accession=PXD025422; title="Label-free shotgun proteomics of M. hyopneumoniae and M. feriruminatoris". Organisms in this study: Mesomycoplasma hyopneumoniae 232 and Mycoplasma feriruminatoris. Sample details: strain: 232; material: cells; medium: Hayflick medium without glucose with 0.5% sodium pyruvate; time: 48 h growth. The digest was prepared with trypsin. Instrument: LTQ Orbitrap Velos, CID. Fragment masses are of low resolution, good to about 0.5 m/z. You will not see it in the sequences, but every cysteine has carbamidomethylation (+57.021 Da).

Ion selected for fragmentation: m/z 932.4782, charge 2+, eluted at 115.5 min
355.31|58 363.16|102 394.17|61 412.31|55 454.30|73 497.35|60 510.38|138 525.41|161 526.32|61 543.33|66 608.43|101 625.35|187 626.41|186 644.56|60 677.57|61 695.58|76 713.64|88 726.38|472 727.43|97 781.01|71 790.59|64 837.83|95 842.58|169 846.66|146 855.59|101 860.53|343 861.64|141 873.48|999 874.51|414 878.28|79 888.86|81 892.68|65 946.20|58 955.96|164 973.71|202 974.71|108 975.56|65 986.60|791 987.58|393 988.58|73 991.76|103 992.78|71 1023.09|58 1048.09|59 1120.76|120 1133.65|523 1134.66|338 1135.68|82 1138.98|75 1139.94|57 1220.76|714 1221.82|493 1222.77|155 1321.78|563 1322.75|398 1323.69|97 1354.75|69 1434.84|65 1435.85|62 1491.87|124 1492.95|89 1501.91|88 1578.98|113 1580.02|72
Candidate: ATISGLTSFLFTDFSEK
ID confidence: highly likely, 90%
Alternatives: nothing close
Elemental formula: C86H130N18O28
Monoisotopic mass: 1862.9302 Da
Error: +6.2 ppm
Matched intensity: 82%
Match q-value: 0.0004
Observed mass: 1862.942 Da
Order not fixed by the main ion series: A1-T2, S15-K17
Matched peaks:
355.31|58 [b_4-H2O] 363.16|102 [y_3] 394.17|61 [n/a] 412.31|55 [b_5-H2O] 454.30|73 [n/a] 497.35|60 [n/a] 510.38|138 [y_4] 525.41|161 [b_6-H2O] 526.32|61 [b_6-H2O isotope] 543.33|66 [b_6] 608.43|101 [y_5-NH3] 625.35|187 [y_5] 626.41|186 [n/a] 644.56|60 [b_7] 677.57|61 [n/a] 695.58|76 [n/a] 713.64|88 [n/a] 726.38|472 [y_6] 727.43|97 [y_6 isotope] 781.01|71 [y_14-H2O++] 790.59|64 [n/a] 837.83|95 [n/a] 842.58|169 [n/a] 846.66|146 [y_15++] 855.59|101 [y_7-H2O] 860.53|343 [b_9-H2O] 861.64|141 [b_9-H2O isotope] 873.48|999 [y_7] 874.51|414 [y_7 isotope] 878.28|79 [n/a] 888.86|81 [n/a] 892.68|65 [n/a] 946.20|58 [n/a] 955.96|164 [n/a] 973.71|202 [b_10-H2O] 974.71|108 [b_10-H2O isotope] 975.56|65 [n/a] 986.60|791 [y_8] 987.58|393 [y_8 isotope] 988.58|73 [n/a] 991.76|103 [b_10] 992.78|71 [b_10 isotope] 1023.09|58 [n/a] 1048.09|59 [n/a] 1120.76|120 [b_11-H2O] 1133.65|523 [y_9] 1134.66|338 [y_9 isotope] 1135.68|82 [n/a] 1138.98|75 [n/a] 1139.94|57 [n/a] 1220.76|714 [y_10] 1221.82|493 [y_10 isotope] 1222.77|155 [n/a] 1321.78|563 [y_11] 1322.75|398 [y_11 isotope] 1323.69|97 [n/a] 1354.75|69 [b_13] 1434.84|65 [y_12] 1435.85|62 [y_12 isotope] 1491.87|124 [y_13] 1492.95|89 [y_13 isotope] 1501.91|88 [b_14] 1578.98|113 [y_14] 1580.02|72 [y_14 isotope]